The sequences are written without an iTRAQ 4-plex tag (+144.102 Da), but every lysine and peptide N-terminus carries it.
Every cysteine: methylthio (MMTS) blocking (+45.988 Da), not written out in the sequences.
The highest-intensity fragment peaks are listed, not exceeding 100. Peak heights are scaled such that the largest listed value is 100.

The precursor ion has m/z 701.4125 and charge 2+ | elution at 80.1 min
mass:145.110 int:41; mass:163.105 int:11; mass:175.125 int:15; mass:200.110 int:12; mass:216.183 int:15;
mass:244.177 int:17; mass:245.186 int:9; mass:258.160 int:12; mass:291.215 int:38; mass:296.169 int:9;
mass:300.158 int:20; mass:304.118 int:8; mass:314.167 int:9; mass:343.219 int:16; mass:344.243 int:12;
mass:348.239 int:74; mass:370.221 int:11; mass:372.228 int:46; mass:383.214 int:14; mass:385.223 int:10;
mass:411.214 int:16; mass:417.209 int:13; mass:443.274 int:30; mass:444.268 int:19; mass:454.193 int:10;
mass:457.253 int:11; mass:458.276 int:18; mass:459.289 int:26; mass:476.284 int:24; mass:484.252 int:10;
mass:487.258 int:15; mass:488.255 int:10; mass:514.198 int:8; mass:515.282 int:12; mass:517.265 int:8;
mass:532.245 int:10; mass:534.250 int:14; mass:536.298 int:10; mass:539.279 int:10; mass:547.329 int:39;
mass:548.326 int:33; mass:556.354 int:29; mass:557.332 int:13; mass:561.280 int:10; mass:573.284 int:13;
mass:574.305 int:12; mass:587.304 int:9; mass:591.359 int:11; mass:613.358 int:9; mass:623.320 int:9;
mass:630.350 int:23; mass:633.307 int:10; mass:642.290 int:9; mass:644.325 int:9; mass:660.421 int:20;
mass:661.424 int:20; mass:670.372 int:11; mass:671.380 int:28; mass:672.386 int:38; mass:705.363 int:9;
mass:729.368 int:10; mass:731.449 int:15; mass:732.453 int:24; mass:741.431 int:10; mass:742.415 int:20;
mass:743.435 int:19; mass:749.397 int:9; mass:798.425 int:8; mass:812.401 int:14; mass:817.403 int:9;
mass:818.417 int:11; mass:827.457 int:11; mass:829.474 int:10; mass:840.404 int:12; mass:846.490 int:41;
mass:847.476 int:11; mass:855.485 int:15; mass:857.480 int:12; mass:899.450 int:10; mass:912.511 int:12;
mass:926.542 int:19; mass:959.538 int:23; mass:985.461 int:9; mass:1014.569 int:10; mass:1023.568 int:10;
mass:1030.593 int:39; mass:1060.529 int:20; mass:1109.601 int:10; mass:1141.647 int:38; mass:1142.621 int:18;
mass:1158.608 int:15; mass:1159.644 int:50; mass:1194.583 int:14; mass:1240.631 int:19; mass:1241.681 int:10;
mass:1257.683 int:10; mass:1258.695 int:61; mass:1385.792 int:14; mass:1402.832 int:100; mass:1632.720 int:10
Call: VQALDAIAQGK (prob. 0.99)
PTMs: only the fixed ones | Monoisotopic mass: 1400.8231 Da | Error: -9.0 ppm | Matched intensity: 28% | Backbone bonds with an ion: 10 of 10 | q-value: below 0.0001 | Order taken from the database: none
Fragment ions: 348.24 -> y2, 145.11 -> whole tag, 846.49 -> y7, 547.33 -> y4, 1030.59 -> y9, 1141.65 -> y10-NH3, 291.22 -> y1, 443.27 -> b3, 556.35 -> b4, 671.38 -> b5, 742.42 -> b6, 660.42 -> y5, 926.54 -> b8, 244.18 -> b1, 216.18 -> a1, 731.45 -> y6, 344.24 -> a2

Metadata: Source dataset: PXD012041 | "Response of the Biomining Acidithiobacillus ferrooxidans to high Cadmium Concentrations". Species of origin: Acidithiobacillus ferrooxidans ATCC 53993. Peptides were generated by digestion with trypsin. Which instrument? TripleTOF 5600.